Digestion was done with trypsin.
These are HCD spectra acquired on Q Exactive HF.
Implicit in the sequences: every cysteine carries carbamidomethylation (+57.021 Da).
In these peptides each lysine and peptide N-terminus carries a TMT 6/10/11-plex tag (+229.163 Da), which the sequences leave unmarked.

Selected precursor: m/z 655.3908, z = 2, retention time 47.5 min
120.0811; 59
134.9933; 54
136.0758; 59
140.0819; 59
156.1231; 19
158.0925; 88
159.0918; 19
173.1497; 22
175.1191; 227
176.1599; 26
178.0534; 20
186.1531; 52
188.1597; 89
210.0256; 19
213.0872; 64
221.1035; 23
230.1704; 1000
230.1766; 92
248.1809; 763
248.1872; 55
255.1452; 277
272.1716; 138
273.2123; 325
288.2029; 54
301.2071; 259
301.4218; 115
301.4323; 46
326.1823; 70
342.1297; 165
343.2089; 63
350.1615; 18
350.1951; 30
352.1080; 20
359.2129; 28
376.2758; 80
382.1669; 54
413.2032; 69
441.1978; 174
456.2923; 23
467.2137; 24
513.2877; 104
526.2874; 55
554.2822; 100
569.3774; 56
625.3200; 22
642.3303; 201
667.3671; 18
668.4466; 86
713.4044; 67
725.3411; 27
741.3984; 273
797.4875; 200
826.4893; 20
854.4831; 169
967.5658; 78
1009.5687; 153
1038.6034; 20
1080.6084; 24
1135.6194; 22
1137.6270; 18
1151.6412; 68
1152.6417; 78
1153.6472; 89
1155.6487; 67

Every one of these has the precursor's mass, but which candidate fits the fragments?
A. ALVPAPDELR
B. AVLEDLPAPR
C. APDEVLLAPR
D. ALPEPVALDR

Option C: APDEVLLAPR. Series b and y, matched ions: 4 for A, 7 for B, 15 for C and 3 for D.

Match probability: 99%
Assigned peaks: y1-NH3 158.09, y1 175.12, int(PD) 213.09, intact tag 230.17, y2-NH3 255.15, y2 272.17, a1 273.21, b1 301.21, y3-NH3 326.18, int(PDE) 342.13, y3 343.21, int(PDEV) 441.20, y4 456.29, b3 513.29, int(PDEVL) 554.28, y5 569.38, b4 642.33, int(PDEVLL) 667.37, y6 668.45, a5 713.40, b5 741.40, y7 797.49, a6 826.49, b6 854.48, b7 967.57, y9 1009.57, b8 1038.60